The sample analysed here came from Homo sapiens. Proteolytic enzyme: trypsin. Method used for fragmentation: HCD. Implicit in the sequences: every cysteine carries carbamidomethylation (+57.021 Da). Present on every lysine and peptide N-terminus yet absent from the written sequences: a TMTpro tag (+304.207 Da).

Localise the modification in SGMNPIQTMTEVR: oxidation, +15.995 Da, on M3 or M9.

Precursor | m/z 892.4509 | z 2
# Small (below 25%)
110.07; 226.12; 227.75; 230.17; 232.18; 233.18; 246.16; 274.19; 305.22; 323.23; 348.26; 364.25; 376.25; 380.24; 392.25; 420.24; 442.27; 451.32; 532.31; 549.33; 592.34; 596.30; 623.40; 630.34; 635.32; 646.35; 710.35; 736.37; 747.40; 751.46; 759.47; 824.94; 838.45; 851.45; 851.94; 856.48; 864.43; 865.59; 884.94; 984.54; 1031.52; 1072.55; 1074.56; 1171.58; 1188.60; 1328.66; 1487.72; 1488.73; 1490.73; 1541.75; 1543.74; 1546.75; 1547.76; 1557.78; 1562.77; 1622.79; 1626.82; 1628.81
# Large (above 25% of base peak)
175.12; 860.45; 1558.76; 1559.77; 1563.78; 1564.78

The location is M3: SGM[Oxidation]NPIQTMTEVR. Modification at M3 explains b_4 at 710.35, y_9 at 1074.56 and y_10 at 1188.60; modification at M9 does not.

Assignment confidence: very high
Labelled peaks:
- 175.12: y_1
- 274.19: y_2
- 305.22: tag ion
- 364.25: a_1
- 392.25: b_1
- 532.31: b_3-CH4SO
- 596.30: b_3
- 635.32: y_5
- 646.35: b_4-CH4SO
- 710.35: b_4
- 736.37: y_6
- 856.48: b_6-CH4SO
- 860.45: parent-CH4SO++
- 864.43: y_7
- 984.54: b_7-CH4SO
- 1031.52: b_7-NH3
- 1074.56: y_9
- 1171.58: y_10-NH3
- 1188.60: y_10
- 1328.66: y_12-CH4SO